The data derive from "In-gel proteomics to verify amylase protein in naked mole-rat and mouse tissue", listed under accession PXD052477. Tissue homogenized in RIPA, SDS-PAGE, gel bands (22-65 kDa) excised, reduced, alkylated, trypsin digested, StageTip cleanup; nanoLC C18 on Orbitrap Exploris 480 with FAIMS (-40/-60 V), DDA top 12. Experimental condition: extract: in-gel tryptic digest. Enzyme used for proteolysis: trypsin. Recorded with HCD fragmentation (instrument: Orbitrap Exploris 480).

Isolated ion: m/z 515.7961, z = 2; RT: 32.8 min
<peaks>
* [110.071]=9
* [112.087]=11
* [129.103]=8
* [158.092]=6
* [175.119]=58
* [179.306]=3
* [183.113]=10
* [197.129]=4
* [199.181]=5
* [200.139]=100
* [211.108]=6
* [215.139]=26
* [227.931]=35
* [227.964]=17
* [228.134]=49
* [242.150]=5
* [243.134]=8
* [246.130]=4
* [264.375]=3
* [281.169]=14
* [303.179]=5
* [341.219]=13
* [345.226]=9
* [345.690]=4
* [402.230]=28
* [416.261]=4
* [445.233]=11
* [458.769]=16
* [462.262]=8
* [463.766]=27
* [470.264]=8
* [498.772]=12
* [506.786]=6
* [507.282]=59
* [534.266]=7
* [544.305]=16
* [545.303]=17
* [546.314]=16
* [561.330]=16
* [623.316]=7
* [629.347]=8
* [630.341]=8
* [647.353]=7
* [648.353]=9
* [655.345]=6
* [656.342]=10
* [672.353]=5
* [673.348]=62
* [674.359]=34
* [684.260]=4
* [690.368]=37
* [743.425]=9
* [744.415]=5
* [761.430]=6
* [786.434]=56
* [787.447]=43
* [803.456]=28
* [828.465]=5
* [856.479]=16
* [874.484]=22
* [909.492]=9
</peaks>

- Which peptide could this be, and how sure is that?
    NLIEVMRR (98%)

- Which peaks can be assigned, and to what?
  imm R-17 = 112.087, y1-17 = 158.092, y1 = 175.119, a2 = 200.139, b2-17 = 211.108, internal-IE-28 = 215.139, b2 = 228.134, internal-IE = 243.134, y4^2 = 281.169, b3 = 341.219, y5^2 = 345.690, y6^2 = 402.230, y3-17 = 445.233, y7^2 = 458.769, y3 = 462.262, b4 = 470.264, parent-18^2 = 506.786, parent-17^2 = 507.282, y4-17 = 544.305, y4 = 561.330, y5-18 = 672.353, y5-17 = 673.348, y5 = 690.368, y6-17 = 786.434, y6 = 803.456, b7 = 856.479

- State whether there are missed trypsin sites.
  Uncut after R7; total 1.

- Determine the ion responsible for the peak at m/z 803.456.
  You are looking at y6 at m/z 803.456, which corresponds to the last 6 residues (IEVMRR), charge 1+.